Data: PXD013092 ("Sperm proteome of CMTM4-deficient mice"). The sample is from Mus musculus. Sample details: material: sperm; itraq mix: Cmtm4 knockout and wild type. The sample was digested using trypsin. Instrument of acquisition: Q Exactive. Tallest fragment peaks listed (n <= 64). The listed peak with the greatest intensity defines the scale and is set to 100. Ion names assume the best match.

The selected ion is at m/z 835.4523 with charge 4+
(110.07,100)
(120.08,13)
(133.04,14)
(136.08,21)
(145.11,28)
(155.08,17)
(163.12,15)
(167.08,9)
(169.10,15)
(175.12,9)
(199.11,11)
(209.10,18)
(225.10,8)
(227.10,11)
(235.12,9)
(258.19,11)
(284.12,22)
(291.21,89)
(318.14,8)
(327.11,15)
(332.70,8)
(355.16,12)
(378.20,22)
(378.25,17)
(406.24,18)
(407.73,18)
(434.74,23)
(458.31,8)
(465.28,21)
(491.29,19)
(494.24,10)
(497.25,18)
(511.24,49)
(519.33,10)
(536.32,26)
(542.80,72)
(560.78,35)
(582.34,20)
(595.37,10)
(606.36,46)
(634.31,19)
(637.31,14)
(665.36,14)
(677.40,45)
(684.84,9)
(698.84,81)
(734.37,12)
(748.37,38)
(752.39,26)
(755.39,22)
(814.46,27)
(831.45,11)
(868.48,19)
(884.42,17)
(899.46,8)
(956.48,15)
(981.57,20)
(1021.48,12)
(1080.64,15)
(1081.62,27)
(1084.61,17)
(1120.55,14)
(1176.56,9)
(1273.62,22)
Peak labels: imm. H 110.07, y1 291.21, y4 606.36, y5 677.40, whole tag 145.11, y9 1081.62, y6 814.46, b6^2 434.74, b5^2 378.20, int. PAD 284.12, b7 981.57, b9-H2O^2 582.34, b7^2 491.29, b6 868.48, y6^2 407.73, int. HA 209.10, y2 406.24, b8 1080.64, int. PA 169.10, imm. C(cam) 133.04, imm. F 120.08, b1 258.19, int. TP 199.11, b4 595.37, y3 519.33, int. HP 235.12, int. SH 225.10, b3 458.31
Best hit: [+144.1021]-LLSHC[+57.0215]LLVTLASHHPADFTPAVHASLDK[+144.1021]
Confidence: firm
Next best: none
Modifications: an iTRAQ 4-plex tag on the N-terminus, carbamidomethylation on C5 and an iTRAQ 4-plex tag on K28; Molecular formula: C145[13C]6H240N40[15N]2O41S; Mass error: -1.4 ppm; Explained intensity: 48%; Backbone bonds with an ion: 14 of 27; Neutral mass: 3337.780 Da; Residues the ladder does not order: L2-S3, T9-T19, P20-V22